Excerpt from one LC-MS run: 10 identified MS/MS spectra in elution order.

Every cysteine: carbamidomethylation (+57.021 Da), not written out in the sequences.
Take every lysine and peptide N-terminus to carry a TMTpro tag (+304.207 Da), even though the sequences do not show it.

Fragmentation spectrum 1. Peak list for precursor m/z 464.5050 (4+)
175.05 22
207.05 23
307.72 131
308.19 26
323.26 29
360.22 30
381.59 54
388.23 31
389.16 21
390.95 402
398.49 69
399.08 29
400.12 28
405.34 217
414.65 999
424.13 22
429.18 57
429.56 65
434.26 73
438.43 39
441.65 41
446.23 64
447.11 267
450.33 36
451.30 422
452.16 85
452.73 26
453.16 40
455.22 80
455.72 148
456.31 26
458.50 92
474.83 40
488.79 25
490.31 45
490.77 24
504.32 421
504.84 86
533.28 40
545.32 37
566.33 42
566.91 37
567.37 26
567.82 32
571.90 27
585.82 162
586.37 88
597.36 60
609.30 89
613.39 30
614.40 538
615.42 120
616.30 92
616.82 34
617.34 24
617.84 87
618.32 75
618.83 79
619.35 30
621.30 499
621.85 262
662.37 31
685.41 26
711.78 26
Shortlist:
1. EVEHAHYAYK [firm]
Monoisotopic mass: 1853.9921 Da
Organism: Streptomyces formicae
Residues whose order the peaks leave open: E1-V2, H4-H6
Fragment matches:
175.05 22 unassigned
207.05 23 unassigned
307.72 131 y2++
308.19 26 unassigned
323.26 29 unassigned
360.22 30 unassigned
381.59 54 unassigned
388.23 31 unassigned
389.16 21 unassigned
390.95 402 b7+++
398.49 69 unassigned
399.08 29 unassigned
400.12 28 unassigned
405.34 217 unassigned
414.65 999 b8+++
424.13 22 unassigned
429.18 57 unassigned
429.56 65 unassigned
434.26 73 unassigned
438.43 39 unassigned
441.65 41 unassigned
446.23 64 unassigned
447.11 267 unassigned
450.33 36 unassigned
451.30 422 y1
452.16 85 y1 isotope
452.73 26 unassigned
453.16 40 unassigned
455.22 80 unassigned
455.72 148 unassigned
456.31 26 unassigned
458.50 92 unassigned
474.83 40 unassigned
488.79 25 unassigned
490.31 45 unassigned
490.77 24 unassigned
504.32 421 b6++
504.84 86 unassigned
533.28 40 b2
545.32 37 unassigned
566.33 42 unassigned
566.91 37 unassigned
567.37 26 unassigned
567.82 32 unassigned
571.90 27 unassigned
585.82 162 b7++
586.37 88 unassigned
597.36 60 unassigned
609.30 89 unassigned
613.39 30 unassigned
614.40 538 y2
615.42 120 y2 isotope
616.30 92 unassigned
616.82 34 unassigned
617.34 24 unassigned
617.84 87 unassigned
618.32 75 unassigned
618.83 79 unassigned
619.35 30 unassigned
621.30 499 b8++
621.85 262 unassigned
662.37 31 b3
685.41 26 y3
711.78 26 unassigned

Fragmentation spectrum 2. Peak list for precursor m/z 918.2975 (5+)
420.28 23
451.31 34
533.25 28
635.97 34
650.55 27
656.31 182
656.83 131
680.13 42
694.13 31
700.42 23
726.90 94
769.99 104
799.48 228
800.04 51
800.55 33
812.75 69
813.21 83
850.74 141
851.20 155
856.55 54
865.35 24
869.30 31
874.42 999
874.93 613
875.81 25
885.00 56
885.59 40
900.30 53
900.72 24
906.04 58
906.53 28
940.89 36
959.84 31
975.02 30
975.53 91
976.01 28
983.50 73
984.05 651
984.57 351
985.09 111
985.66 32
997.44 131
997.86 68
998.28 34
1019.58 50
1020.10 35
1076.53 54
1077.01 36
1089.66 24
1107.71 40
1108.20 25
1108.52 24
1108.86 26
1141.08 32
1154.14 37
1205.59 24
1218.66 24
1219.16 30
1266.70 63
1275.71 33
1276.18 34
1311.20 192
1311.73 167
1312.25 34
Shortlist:
1. DKPGKDEGAPGNVEENAPTGNPTETGKNDK [firm]
Monoisotopic mass: 4586.4531 Da
Organism: Streptomyces formicae
Residues whose order the peaks leave open: K2-V13, P18-N21, P22-D29
Fragment matches:
420.28 23 b1
451.31 34 y1
533.25 28 unassigned
635.97 34 unassigned
650.55 27 unassigned
656.31 182 unassigned
656.83 131 unassigned
680.13 42 unassigned
694.13 31 unassigned
700.42 23 unassigned
726.90 94 unassigned
769.99 104 unassigned
799.48 228 y9++
800.04 51 unassigned
800.55 33 unassigned
812.75 69 unassigned
813.21 83 b15+++
850.74 141 unassigned
851.20 155 b16+++
856.55 54 unassigned
865.35 24 unassigned
869.30 31 unassigned
874.42 999 b17+++
874.93 613 unassigned
875.81 25 unassigned
885.00 56 unassigned
885.59 40 unassigned
900.30 53 unassigned
900.72 24 unassigned
906.04 58 unassigned
906.53 28 unassigned
940.89 36 unassigned
959.84 31 unassigned
975.02 30 unassigned
975.53 91 unassigned
976.01 28 unassigned
983.50 73 unassigned
984.05 651 y13++
984.57 351 unassigned
985.09 111 unassigned
985.66 32 unassigned
997.44 131 unassigned
997.86 68 unassigned
998.28 34 unassigned
1019.58 50 unassigned
1020.10 35 unassigned
1076.53 54 y15++
1077.01 36 unassigned
1089.66 24 unassigned
1107.71 40 unassigned
1108.20 25 unassigned
1108.52 24 unassigned
1108.86 26 unassigned
1141.08 32 y16++
1154.14 37 unassigned
1205.59 24 y17++
1218.66 24 b15++
1219.16 30 unassigned
1266.70 63 unassigned
1275.71 33 b16++
1276.18 34 unassigned
1311.20 192 b17++
1311.73 167 unassigned
1312.25 34 unassigned

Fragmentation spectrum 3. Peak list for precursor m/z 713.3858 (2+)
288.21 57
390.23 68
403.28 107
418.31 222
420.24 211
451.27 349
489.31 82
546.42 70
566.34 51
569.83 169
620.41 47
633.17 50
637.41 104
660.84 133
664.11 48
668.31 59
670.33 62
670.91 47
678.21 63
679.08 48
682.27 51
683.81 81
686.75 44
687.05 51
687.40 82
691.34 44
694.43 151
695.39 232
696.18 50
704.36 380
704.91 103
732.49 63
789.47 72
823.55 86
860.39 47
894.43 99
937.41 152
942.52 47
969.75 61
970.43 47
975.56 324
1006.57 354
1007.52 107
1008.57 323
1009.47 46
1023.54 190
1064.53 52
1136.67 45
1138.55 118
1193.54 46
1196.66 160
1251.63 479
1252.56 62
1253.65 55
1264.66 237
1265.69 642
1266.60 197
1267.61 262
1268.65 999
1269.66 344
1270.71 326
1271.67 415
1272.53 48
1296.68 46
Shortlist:
1. GGAFSVAELDR [good]
Monoisotopic mass: 1424.7584 Da
Organism: Streptomyces formicae
Residues whose order the peaks leave open: G2-F4, S5-V6
Fragment matches:
288.21 57 unassigned
390.23 68 unassigned
403.28 107 y3
418.31 222 unassigned
420.24 211 unassigned
451.27 349 unassigned
489.31 82 unassigned
546.42 70 unassigned
566.34 51 unassigned
569.83 169 unassigned
620.41 47 unassigned
633.17 50 unassigned
637.41 104 b4
660.84 133 unassigned
664.11 48 unassigned
668.31 59 unassigned
670.33 62 unassigned
670.91 47 unassigned
678.21 63 unassigned
679.08 48 unassigned
682.27 51 unassigned
683.81 81 unassigned
686.75 44 unassigned
687.05 51 unassigned
687.40 82 unassigned
691.34 44 unassigned
694.43 151 unassigned
695.39 232 unassigned
696.18 50 unassigned
704.36 380 prec-H2O++
704.91 103 unassigned
732.49 63 unassigned
789.47 72 y7
823.55 86 b6
860.39 47 unassigned
894.43 99 b7
937.41 152 unassigned
942.52 47 unassigned
969.75 61 unassigned
970.43 47 unassigned
975.56 324 unassigned
1006.57 354 unassigned
1007.52 107 unassigned
1008.57 323 unassigned
1009.47 46 unassigned
1023.54 190 b8
1064.53 52 y10
1136.67 45 b9
1138.55 118 unassigned
1193.54 46 unassigned
1196.66 160 unassigned
1251.63 479 b10
1252.56 62 b10 isotope
1253.65 55 unassigned
1264.66 237 unassigned
1265.69 642 unassigned
1266.60 197 unassigned
1267.61 262 unassigned
1268.65 999 unassigned
1269.66 344 unassigned
1270.71 326 unassigned
1271.67 415 unassigned
1272.53 48 unassigned
1296.68 46 unassigned

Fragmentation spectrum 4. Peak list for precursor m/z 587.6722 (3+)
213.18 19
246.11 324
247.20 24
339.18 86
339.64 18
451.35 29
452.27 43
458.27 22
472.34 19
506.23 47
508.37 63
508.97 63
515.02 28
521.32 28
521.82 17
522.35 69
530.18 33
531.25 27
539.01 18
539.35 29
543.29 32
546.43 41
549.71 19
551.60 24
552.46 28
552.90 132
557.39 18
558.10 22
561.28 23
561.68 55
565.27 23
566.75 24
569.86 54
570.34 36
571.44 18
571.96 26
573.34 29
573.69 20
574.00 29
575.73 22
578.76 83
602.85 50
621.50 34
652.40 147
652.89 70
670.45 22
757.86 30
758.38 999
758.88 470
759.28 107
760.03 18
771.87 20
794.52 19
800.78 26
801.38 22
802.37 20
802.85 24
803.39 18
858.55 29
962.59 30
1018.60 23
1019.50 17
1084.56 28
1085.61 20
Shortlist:
1. RTDLIGMIVPDAR [firm]
Monoisotopic mass: 1759.9939 Da
Residues whose order the peaks leave open: R1-D3, P10-D11, A12-R13
Fragment matches:
213.18 19 unassigned
246.11 324 y2
247.20 24 unassigned
339.18 86 b3++
339.64 18 unassigned
451.35 29 unassigned
452.27 43 unassigned
458.27 22 y4
472.34 19 unassigned
506.23 47 unassigned
508.37 63 unassigned
508.97 63 unassigned
515.02 28 unassigned
521.32 28 unassigned
521.82 17 unassigned
522.35 69 unassigned
530.18 33 unassigned
531.25 27 unassigned
539.01 18 unassigned
539.35 29 y5-H2O
543.29 32 unassigned
546.43 41 b7++
549.71 19 unassigned
551.60 24 unassigned
552.46 28 unassigned
552.90 132 unassigned
557.39 18 unassigned
558.10 22 unassigned
561.28 23 unassigned
561.68 55 unassigned
565.27 23 unassigned
566.75 24 unassigned
569.86 54 unassigned
570.34 36 unassigned
571.44 18 unassigned
571.96 26 unassigned
573.34 29 unassigned
573.69 20 unassigned
574.00 29 unassigned
575.73 22 unassigned
578.76 83 unassigned
602.85 50 b8++
621.50 34 unassigned
652.40 147 b9++
652.89 70 unassigned
670.45 22 y6
757.86 30 unassigned
758.38 999 b11++
758.88 470 unassigned
759.28 107 unassigned
760.03 18 unassigned
771.87 20 unassigned
794.52 19 unassigned
800.78 26 unassigned
801.38 22 y7
802.37 20 unassigned
802.85 24 unassigned
803.39 18 unassigned
858.55 29 y8
962.59 30 unassigned
1018.60 23 unassigned
1019.50 17 unassigned
1084.56 28 y10
1085.61 20 y10 isotope

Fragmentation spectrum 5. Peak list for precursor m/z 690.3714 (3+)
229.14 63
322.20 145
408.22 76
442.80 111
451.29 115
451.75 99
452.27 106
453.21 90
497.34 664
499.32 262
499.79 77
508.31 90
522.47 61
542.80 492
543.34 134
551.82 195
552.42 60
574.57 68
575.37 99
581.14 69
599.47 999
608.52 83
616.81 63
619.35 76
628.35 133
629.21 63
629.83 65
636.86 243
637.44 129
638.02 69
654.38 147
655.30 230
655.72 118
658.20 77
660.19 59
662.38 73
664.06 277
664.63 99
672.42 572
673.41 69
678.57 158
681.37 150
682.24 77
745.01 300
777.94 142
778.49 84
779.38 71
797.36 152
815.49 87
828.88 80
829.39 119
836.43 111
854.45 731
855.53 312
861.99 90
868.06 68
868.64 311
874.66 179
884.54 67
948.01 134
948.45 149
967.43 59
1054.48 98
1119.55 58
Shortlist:
1. SGAPVVSLSLGDTCVFR [firm]
Monoisotopic mass: 2068.0948 Da
Organism: Streptomyces formicae
Residues whose order the peaks leave open: S1-V6, S7-L8, D12-T13, C14-V15
Fragment matches:
229.14 63 unassigned
322.20 145 y2
408.22 76 unassigned
442.80 111 unassigned
451.29 115 unassigned
451.75 99 unassigned
452.27 106 unassigned
453.21 90 unassigned
497.34 664 unassigned
499.32 262 b8-H2O++
499.79 77 unassigned
508.31 90 b8++
522.47 61 unassigned
542.80 492 b9-H2O++
543.34 134 unassigned
551.82 195 b9++
552.42 60 unassigned
574.57 68 unassigned
575.37 99 y10-H2O++
581.14 69 y4
599.47 999 b10-H2O++ or b4-H2O
608.52 83 b10++
616.81 63 unassigned
619.35 76 unassigned
628.35 133 unassigned
629.21 63 unassigned
629.83 65 unassigned
636.86 243 b11++
637.44 129 unassigned
638.02 69 unassigned
654.38 147 unassigned
655.30 230 unassigned
655.72 118 unassigned
658.20 77 unassigned
660.19 59 unassigned
662.38 73 unassigned
664.06 277 unassigned
664.63 99 unassigned
672.42 572 unassigned
673.41 69 unassigned
678.57 158 unassigned
681.37 150 unassigned
682.24 77 unassigned
745.01 300 b13++
777.94 142 unassigned
778.49 84 unassigned
779.38 71 unassigned
797.36 152 y6
815.49 87 b6
828.88 80 unassigned
829.39 119 unassigned
836.43 111 y7-H2O
854.45 731 y7
855.53 312 y7 isotope
861.99 90 unassigned
868.06 68 unassigned
868.64 311 unassigned
874.66 179 b15++
884.54 67 b7-H2O
948.01 134 unassigned
948.45 149 b16++
967.43 59 y8
1054.48 98 y9
1119.55 58 unassigned

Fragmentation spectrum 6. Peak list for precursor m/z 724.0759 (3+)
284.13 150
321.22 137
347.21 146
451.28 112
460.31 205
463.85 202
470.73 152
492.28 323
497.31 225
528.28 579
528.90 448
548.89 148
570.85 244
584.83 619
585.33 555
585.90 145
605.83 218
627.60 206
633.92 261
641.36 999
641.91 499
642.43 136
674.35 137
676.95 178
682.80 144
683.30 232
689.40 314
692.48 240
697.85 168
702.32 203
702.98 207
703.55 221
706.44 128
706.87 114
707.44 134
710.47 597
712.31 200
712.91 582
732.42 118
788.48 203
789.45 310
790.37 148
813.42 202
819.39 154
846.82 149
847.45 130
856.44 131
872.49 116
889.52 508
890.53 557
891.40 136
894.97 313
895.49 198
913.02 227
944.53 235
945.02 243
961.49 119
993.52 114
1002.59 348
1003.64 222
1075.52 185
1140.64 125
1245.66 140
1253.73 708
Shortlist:
1. AAHGLADDLLTNTLLTAR [firm]
Monoisotopic mass: 2169.2078 Da
Organism: Streptomyces formicae
Residues whose order the peaks leave open: A1-G4, L5-D7, T13-L14, T16-R18
Fragment matches:
284.13 150 unassigned
321.22 137 b4++
347.21 146 y3
451.28 112 unassigned
460.31 205 y4
463.85 202 unassigned
470.73 152 b7++
492.28 323 unassigned
497.31 225 unassigned
528.28 579 b8++
528.90 448 unassigned
548.89 148 unassigned
570.85 244 unassigned
584.83 619 b9++
585.33 555 unassigned
585.90 145 unassigned
605.83 218 unassigned
627.60 206 unassigned
633.92 261 unassigned
641.36 999 b4 or b10++
641.91 499 unassigned
642.43 136 unassigned
674.35 137 y6
676.95 178 unassigned
682.80 144 unassigned
683.30 232 unassigned
689.40 314 unassigned
692.48 240 unassigned
697.85 168 unassigned
702.32 203 unassigned
702.98 207 unassigned
703.55 221 unassigned
706.44 128 unassigned
706.87 114 unassigned
707.44 134 unassigned
710.47 597 unassigned
712.31 200 unassigned
712.91 582 unassigned
732.42 118 unassigned
788.48 203 y7
789.45 310 unassigned
790.37 148 unassigned
813.42 202 unassigned
819.39 154 unassigned
846.82 149 unassigned
847.45 130 unassigned
856.44 131 b14++
872.49 116 y8-NH3
889.52 508 y8
890.53 557 unassigned
891.40 136 unassigned
894.97 313 unassigned
895.49 198 unassigned
913.02 227 unassigned
944.53 235 unassigned
945.02 243 unassigned
961.49 119 unassigned
993.52 114 unassigned
1002.59 348 y9
1003.64 222 y9 isotope
1075.52 185 unassigned
1140.64 125 unassigned
1245.66 140 unassigned
1253.73 708 unassigned

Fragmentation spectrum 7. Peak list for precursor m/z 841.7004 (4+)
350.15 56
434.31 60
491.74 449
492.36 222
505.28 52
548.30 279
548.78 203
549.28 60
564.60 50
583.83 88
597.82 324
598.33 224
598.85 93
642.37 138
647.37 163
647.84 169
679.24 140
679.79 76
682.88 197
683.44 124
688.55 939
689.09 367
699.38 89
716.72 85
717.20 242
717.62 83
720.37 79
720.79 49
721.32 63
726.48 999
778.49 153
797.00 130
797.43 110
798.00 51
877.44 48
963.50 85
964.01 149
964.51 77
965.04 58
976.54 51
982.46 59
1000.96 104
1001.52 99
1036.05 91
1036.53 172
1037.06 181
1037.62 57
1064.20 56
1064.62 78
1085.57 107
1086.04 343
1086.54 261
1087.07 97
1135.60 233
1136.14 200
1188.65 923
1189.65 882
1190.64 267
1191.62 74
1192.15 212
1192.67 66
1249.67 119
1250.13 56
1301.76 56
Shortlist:
1. AEHGPADLVVANNVYAHIPDVVGFTQGLR [firm]
Monoisotopic mass: 3362.7696 Da
Organism: Streptomyces formicae
Residues whose order the peaks leave open: A1-E2, P5-A6, N12-A16, P19-D20, G23-R29
Fragment matches:
350.15 56 b4++
434.31 60 b6++
491.74 449 b7++
492.36 222 unassigned
505.28 52 b2
548.30 279 b8++
548.78 203 unassigned
549.28 60 unassigned
564.60 50 unassigned
583.83 88 unassigned
597.82 324 b9++
598.33 224 unassigned
598.85 93 unassigned
642.37 138 b3
647.37 163 b10++
647.84 169 unassigned
679.24 140 unassigned
679.79 76 unassigned
682.88 197 b11++
683.44 124 unassigned
688.55 939 b17+++
689.09 367 unassigned
699.38 89 b4
716.72 85 unassigned
717.20 242 unassigned
717.62 83 unassigned
720.37 79 unassigned
720.79 49 unassigned
721.32 63 unassigned
726.48 999 b18+++
778.49 153 y7
797.00 130 b13++ or b20+++
797.43 110 unassigned
798.00 51 unassigned
877.44 48 y8
963.50 85 unassigned
964.01 149 b16++
964.51 77 unassigned
965.04 58 unassigned
976.54 51 y9
982.46 59 b7
1000.96 104 y18++
1001.52 99 unassigned
1036.05 91 unassigned
1036.53 172 y19++
1037.06 181 unassigned
1037.62 57 unassigned
1064.20 56 unassigned
1064.62 78 unassigned
1085.57 107 unassigned
1086.04 343 y20++
1086.54 261 unassigned
1087.07 97 unassigned
1135.60 233 y21++
1136.14 200 unassigned
1188.65 923 y11
1189.65 882 unassigned
1190.64 267 unassigned
1191.62 74 unassigned
1192.15 212 y22++
1192.67 66 unassigned
1249.67 119 unassigned
1250.13 56 unassigned
1301.76 56 y12

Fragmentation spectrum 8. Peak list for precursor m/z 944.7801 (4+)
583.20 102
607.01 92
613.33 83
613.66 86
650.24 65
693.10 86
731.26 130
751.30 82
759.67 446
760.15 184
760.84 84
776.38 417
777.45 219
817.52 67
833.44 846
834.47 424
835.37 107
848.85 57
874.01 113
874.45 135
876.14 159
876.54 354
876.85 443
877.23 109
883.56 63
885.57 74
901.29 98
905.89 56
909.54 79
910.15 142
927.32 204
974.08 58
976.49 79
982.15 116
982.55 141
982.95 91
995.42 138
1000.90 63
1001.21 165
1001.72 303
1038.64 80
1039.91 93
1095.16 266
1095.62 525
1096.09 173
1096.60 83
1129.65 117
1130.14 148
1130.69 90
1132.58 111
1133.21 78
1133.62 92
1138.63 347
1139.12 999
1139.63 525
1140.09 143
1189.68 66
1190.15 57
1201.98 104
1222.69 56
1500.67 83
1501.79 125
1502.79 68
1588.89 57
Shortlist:
1. STAATGKPVVLIAEELSPATVDALGPDFEIR [good]
Monoisotopic mass: 3775.0905 Da
Organism: Streptomyces formicae
Residues whose order the peaks leave open: S1-G6, P8-L11, P18-A19, T20-V21, D22-L24, P26-R31
Fragment matches:
583.20 102 unassigned
607.01 92 unassigned
613.33 83 unassigned
613.66 86 b7++
650.24 65 unassigned
693.10 86 unassigned
731.26 130 unassigned
751.30 82 unassigned
759.67 446 unassigned
760.15 184 unassigned
760.84 84 unassigned
776.38 417 y6
777.45 219 y6 isotope
817.52 67 b11++
833.44 846 y7
834.47 424 y7 isotope
835.37 107 unassigned
848.85 57 unassigned
874.01 113 unassigned
874.45 135 b12++
876.14 159 unassigned
876.54 354 unassigned
876.85 443 unassigned
877.23 109 unassigned
883.56 63 unassigned
885.57 74 unassigned
901.29 98 unassigned
905.89 56 unassigned
909.54 79 b13++
910.15 142 unassigned
927.32 204 unassigned
974.08 58 b14++
976.49 79 unassigned
982.15 116 unassigned
982.55 141 unassigned
982.95 91 unassigned
995.42 138 y25+++
1000.90 63 unassigned
1001.21 165 unassigned
1001.72 303 unassigned
1038.64 80 b15++
1039.91 93 unassigned
1095.16 266 b16++
1095.62 525 unassigned
1096.09 173 unassigned
1096.60 83 unassigned
1129.65 117 unassigned
1130.14 148 unassigned
1130.69 90 unassigned
1132.58 111 y10
1133.21 78 unassigned
1133.62 92 unassigned
1138.63 347 unassigned
1139.12 999 b17++
1139.63 525 unassigned
1140.09 143 unassigned
1189.68 66 unassigned
1190.15 57 unassigned
1201.98 104 unassigned
1222.69 56 b19++
1500.67 83 y14
1501.79 125 unassigned
1502.79 68 unassigned
1588.89 57 unassigned

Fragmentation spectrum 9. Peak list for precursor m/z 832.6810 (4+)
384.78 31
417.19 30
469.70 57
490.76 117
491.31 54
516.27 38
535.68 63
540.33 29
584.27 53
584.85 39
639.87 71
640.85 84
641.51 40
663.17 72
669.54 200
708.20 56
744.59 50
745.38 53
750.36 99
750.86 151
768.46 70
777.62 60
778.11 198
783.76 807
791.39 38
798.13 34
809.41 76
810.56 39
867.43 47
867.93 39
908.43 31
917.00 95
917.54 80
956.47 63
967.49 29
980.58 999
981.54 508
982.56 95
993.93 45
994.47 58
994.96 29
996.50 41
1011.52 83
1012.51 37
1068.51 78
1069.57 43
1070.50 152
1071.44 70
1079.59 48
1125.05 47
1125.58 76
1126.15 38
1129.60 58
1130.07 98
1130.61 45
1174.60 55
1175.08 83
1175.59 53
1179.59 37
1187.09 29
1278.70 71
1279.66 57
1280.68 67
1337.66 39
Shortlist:
1. NCETFNPLGPWLVTADEVPDPQALALR [good]
Monoisotopic mass: 3326.6930 Da
Organism: Streptomyces formicae
Residues whose order the peaks leave open: N1-T4, P7-L8, P10-L12, A15-E17, P19-D20, P21-R27
Fragment matches:
384.78 31 y7++
417.19 30 unassigned
469.70 57 unassigned
490.76 117 y9++
491.31 54 unassigned
516.27 38 unassigned
535.68 63 unassigned
540.33 29 y10++
584.27 53 unassigned
584.85 39 unassigned
639.87 71 unassigned
640.85 84 b8++
641.51 40 unassigned
663.17 72 unassigned
669.54 200 b9++
708.20 56 unassigned
744.59 50 unassigned
745.38 53 unassigned
750.36 99 unassigned
750.86 151 unassigned
768.46 70 y7
777.62 60 unassigned
778.11 198 unassigned
783.76 807 unassigned
791.39 38 b4-H2O
798.13 34 y15++
809.41 76 b4
810.56 39 b4 isotope
867.43 47 unassigned
867.93 39 unassigned
908.43 31 unassigned
917.00 95 b13++
917.54 80 unassigned
956.47 63 b5
967.49 29 b14++
980.58 999 y9
981.54 508 y9 isotope
982.56 95 unassigned
993.93 45 unassigned
994.47 58 unassigned
994.96 29 unassigned
996.50 41 unassigned
1011.52 83 unassigned
1012.51 37 unassigned
1068.51 78 unassigned
1069.57 43 unassigned
1070.50 152 b6
1071.44 70 b6 isotope
1079.59 48 y10
1125.05 47 b17++
1125.58 76 unassigned
1126.15 38 unassigned
1129.60 58 unassigned
1130.07 98 y21++
1130.61 45 unassigned
1174.60 55 b18++
1175.08 83 unassigned
1175.59 53 unassigned
1179.59 37 unassigned
1187.09 29 unassigned
1278.70 71 unassigned
1279.66 57 unassigned
1280.68 67 b8
1337.66 39 b9

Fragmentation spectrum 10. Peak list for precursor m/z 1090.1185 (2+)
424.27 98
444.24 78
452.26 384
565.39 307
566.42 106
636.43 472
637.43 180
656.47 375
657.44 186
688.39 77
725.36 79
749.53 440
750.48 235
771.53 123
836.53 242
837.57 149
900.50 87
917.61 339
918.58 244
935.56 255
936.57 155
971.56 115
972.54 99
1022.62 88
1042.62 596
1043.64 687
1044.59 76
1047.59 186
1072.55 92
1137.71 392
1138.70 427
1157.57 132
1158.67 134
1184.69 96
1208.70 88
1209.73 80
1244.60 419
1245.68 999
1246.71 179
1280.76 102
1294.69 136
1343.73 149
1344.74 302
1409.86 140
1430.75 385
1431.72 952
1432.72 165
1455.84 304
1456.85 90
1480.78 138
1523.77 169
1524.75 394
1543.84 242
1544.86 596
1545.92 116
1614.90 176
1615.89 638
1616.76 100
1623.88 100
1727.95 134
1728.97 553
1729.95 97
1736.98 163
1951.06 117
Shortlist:
1. FLALSVSDAAEDVIGVIR [firm]
Monoisotopic mass: 2178.2221 Da
Residues whose order the peaks leave open: V13-I14, G15-R18
Fragment matches:
424.27 98 a1
444.24 78 y4
452.26 384 b1
565.39 307 b2
566.42 106 b2 isotope
636.43 472 b3
637.43 180 b3 isotope
656.47 375 y6
657.44 186 y6 isotope
688.39 77 unassigned
725.36 79 unassigned
749.53 440 b4
750.48 235 b4 isotope
771.53 123 y7
836.53 242 b5
837.57 149 b5 isotope
900.50 87 y8
917.61 339 b6-H2O
918.58 244 b6-H2O isotope
935.56 255 b6
936.57 155 b6 isotope
971.56 115 y9
972.54 99 unassigned
1022.62 88 b7
1042.62 596 y10
1043.64 687 unassigned
1044.59 76 unassigned
1047.59 186 unassigned
1072.55 92 unassigned
1137.71 392 b8
1138.70 427 unassigned
1157.57 132 y11
1158.67 134 unassigned
1184.69 96 unassigned
1208.70 88 b9
1209.73 80 b9 isotope
1244.60 419 y12
1245.68 999 unassigned
1246.71 179 unassigned
1280.76 102 unassigned
1294.69 136 unassigned
1343.73 149 y13
1344.74 302 unassigned
1409.86 140 unassigned
1430.75 385 y14
1431.72 952 unassigned
1432.72 165 unassigned
1455.84 304 unassigned
1456.85 90 unassigned
1480.78 138 unassigned
1523.77 169 b12
1524.75 394 unassigned
1543.84 242 y15
1544.86 596 unassigned
1545.92 116 unassigned
1614.90 176 y16
1615.89 638 unassigned
1616.76 100 unassigned
1623.88 100 unassigned
1727.95 134 y17
1728.97 553 unassigned
1729.95 97 unassigned
1736.98 163 unassigned
1951.06 117 unassigned

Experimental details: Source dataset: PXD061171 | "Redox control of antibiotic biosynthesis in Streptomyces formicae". The sample comes from Streptomyces formicae. The sample: material: whole-cell biomass; medium: SFM agar; time: 5 days growth. The protein sample was treated with trypsin for digestion. The instrument in this experiment was Orbitrap Eclipse; ions were fragmented by CID. The fragment scans are low resolution (about ±0.5 m/z).